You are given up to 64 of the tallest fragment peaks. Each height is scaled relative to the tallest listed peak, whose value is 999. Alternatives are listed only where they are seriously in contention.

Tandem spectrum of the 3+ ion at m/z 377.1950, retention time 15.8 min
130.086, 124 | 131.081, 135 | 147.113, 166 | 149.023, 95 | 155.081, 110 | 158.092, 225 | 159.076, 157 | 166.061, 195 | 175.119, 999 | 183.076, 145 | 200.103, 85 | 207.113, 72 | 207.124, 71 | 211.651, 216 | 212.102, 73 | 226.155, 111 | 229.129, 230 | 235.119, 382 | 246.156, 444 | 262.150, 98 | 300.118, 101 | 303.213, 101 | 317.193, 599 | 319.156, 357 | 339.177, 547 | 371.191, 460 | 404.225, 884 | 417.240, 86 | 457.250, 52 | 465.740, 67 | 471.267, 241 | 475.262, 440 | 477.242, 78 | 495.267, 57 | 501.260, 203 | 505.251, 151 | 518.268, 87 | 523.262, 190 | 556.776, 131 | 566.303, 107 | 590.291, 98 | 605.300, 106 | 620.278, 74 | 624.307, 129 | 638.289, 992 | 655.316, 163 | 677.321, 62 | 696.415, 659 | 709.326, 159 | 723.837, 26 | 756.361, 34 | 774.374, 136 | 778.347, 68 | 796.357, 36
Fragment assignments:
* 175.119 = y1 +R
* 246.156 = y2 +A
* 317.193 = y3 +A
* 404.225 = y4 +S
* 475.262 = y5 +A
* 590.291 = y6 +D
* 677.321 = y7 +S
* 774.374 = y8 +P
* 465.740 = y9++ +R
* 501.260 = y10++ +A
* 200.103 = b2 +QA
* 655.316 = b6
* 158.092 = y1-NH3
* 229.129 = y2-NH3
* 457.250 = y5-H2O
* 756.361 = y8-H2O
* 183.076 = b2-NH3
* 339.177 = b3-NH3
* 523.262 = b5-NH3
* 638.289 = b6-NH3
* 319.156 = b6-H2O++
* 709.326 = b7-NH3
* 796.357 = b8-NH3
* 371.191 = p-H2O+++
* 131.081 = internal-AS-CO
* 159.076 = internal-AS
* 300.118 = internal-PSD
Call: QARPSDASAAR (confident, 99%)
Theoretical neutral mass: 1128.5636 Da; Error: -0.4 ppm; Share of listed intensity explained: 68%; Protein match: Protein Wiz (Wiz, O88286); Position in protein: 1572-1582

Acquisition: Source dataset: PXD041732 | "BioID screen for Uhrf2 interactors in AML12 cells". Sample organism: Mus musculus. Sample details: strain: AML12; material: hepatocyte cell line cells; genotype: doxycycline-inducible Uhrf2-BioID; treatment: doxycycline + MG-132; dose: doxycycline 10 ug/ml, MG-132 5 uM; medium: DMEM, 10% FBS, 1% penicillin/streptomycin, 50 uM biotin; extract: streptavidin pull-down of biotinylated proteins. Digestion enzyme: trypsin. The instrument was Q Exactive HF.